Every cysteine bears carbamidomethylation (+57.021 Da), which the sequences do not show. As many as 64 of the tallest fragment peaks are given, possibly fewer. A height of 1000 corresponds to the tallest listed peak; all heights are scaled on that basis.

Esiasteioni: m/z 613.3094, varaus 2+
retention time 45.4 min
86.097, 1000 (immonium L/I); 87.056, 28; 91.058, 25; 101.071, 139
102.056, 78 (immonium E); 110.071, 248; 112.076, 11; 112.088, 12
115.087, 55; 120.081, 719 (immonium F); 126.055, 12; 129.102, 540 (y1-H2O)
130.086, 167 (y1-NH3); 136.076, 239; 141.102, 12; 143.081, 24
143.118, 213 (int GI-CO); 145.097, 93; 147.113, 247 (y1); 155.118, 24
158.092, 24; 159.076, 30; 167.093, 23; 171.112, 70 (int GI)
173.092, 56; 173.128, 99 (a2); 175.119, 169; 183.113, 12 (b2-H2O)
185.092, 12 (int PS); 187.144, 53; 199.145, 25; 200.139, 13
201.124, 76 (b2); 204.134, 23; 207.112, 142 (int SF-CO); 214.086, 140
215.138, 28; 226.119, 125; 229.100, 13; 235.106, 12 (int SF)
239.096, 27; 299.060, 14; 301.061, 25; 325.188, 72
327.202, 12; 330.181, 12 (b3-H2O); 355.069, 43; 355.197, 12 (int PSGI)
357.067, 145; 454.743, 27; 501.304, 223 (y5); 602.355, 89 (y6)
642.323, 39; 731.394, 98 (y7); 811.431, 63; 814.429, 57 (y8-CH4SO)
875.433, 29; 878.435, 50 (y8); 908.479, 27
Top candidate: LSFM[+15.9949]ETPSGIK
ID confidence: very high
Modified residues: oxidation on M4 | Molecular formula: C54H88N12O18S | Precursor error: -1.4 ppm | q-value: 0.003 | Protein match: Trafficking protein particle complex subunit (At1g51160, A0A384KVJ5) | Position in protein: 103-113 | Species: Arabidopsis thaliana | Precursor neutral mass: 1224.604 Da

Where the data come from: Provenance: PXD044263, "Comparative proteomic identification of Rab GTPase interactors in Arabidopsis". The sample is from Arabidopsis thaliana. Conditions of this sample: strain: Col-0; material: roots; treatment: naphthyl acetic acid; dose: 5 µM; time: 3 days after treatment (17 days growth); medium: 0.3x Murashige and Skoog, 1% sucrose, liquid; extract: anti-GFP co-immunoprecipitation of crosslinked microsomes. The proteins had been digested by trypsin. Instrument | Q Exactive.